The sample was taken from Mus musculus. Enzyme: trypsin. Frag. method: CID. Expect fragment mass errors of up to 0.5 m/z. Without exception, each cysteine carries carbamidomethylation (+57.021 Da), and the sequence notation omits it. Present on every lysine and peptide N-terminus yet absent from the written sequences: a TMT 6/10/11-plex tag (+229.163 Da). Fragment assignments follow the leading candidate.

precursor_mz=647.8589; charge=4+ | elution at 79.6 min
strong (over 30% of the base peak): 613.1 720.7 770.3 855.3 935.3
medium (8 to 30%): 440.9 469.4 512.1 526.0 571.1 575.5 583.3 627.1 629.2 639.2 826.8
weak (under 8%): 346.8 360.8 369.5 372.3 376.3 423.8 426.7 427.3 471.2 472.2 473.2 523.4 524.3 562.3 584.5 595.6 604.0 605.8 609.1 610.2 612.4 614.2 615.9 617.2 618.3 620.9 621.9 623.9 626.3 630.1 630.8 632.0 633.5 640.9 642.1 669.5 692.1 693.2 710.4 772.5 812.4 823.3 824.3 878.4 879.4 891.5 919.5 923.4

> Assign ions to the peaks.
y8	878.4
y11(2+)	720.7
y12(2+)	770.3
y13(2+)	826.8
y14(2+)	855.3
y15(2+)	935.3
b3	512.1
b4	583.3
b6(2+)	440.9
b7(2+)	469.4
b8(2+)	526.0
b9(2+)	575.5
b12(3+)	571.1
y8 13C	879.4

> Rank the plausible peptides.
{"NPAAHCGIVGFKPSYGLVSR": 0.99}

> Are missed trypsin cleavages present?
Zero missed sites.

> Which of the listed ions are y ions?
y8, y11, y12, y13, y14 and y15.

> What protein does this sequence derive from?
Glutamyl-tRNA(Gln) amidotransferase subunit A, mitochondrial (Qrsl1, Q9CZN8), residues 195 to 214.